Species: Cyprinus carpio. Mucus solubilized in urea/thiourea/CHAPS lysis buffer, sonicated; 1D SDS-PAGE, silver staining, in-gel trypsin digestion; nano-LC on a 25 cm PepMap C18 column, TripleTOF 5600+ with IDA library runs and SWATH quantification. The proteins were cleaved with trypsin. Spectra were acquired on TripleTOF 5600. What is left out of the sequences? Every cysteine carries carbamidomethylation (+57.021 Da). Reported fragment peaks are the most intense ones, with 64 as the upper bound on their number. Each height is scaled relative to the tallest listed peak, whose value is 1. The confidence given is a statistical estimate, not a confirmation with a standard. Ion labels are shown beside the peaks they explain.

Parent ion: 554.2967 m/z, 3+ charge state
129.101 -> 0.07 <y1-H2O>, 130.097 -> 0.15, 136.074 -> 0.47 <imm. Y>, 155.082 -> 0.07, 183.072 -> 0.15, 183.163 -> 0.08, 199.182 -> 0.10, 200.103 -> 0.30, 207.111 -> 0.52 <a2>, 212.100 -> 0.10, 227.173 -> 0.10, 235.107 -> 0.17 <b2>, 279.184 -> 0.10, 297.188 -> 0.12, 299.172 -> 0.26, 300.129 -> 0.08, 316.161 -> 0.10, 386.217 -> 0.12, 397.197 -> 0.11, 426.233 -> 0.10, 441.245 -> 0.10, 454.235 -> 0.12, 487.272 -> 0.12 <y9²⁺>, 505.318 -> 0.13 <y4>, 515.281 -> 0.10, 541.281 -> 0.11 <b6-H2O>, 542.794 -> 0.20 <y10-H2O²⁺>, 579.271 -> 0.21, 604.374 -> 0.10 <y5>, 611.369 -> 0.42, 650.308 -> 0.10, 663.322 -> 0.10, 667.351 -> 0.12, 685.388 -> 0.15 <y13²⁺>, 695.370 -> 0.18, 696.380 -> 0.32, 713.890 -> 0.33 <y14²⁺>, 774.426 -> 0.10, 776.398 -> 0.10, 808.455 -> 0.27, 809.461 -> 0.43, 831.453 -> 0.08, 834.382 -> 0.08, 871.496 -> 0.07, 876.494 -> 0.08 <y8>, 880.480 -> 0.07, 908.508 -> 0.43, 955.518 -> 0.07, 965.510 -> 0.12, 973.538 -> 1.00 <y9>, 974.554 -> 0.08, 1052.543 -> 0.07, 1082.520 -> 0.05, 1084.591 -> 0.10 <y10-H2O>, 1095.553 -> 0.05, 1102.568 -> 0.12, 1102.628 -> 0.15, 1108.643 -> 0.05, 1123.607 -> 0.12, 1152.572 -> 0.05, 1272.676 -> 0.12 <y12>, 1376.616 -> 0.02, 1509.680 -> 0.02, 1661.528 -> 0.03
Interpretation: AYGPGIEPTGNVVMKK (prob. 0.90)
Precursor mass error: +1.7 ppm